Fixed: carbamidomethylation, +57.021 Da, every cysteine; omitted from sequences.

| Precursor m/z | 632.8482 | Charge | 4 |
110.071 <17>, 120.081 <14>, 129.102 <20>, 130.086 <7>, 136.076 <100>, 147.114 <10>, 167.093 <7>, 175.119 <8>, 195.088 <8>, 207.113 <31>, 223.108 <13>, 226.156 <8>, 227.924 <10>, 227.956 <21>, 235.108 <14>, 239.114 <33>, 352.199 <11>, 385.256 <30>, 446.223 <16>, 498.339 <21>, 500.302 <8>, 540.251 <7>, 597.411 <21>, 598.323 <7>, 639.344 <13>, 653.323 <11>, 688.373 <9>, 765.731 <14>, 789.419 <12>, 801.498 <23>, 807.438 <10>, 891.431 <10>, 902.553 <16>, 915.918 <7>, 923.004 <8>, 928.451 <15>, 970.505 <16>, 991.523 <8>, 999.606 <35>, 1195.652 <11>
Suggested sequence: THLSLSHDPEQKGVPTGFVLPIR (near certain, 99%)
Formula: C114H182N32O33 | Theoretical neutral mass: 2527.3547 Da | Intensity explained: 42% | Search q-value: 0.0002 | Precursor neutral mass: 2527.364 Da | Residues the ladder does not order: T1-H2, S4-S6, H7-D8, P9-V14, G17-F18, P21-I22
Interpreted peaks:
110.071,imm. H
120.081,imm. F
175.119,y(1)
239.114,b(2)
352.199,b(3)
385.256,y(3)
446.223,b(8)++
498.339,y(4)
500.302,y(9)++
597.411,y(5)
639.344,b(6)
801.498,y(7)
891.431,b(8)
902.553,y(8)
999.606,y(9)

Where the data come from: The study's record names Mus musculus and Heterocephalus glaber. Conditions of this sample: extract: in-gel tryptic digest. Proteolysis: trypsin. Acquisition details: instrument Orbitrap Exploris 480, fragmentation HCD.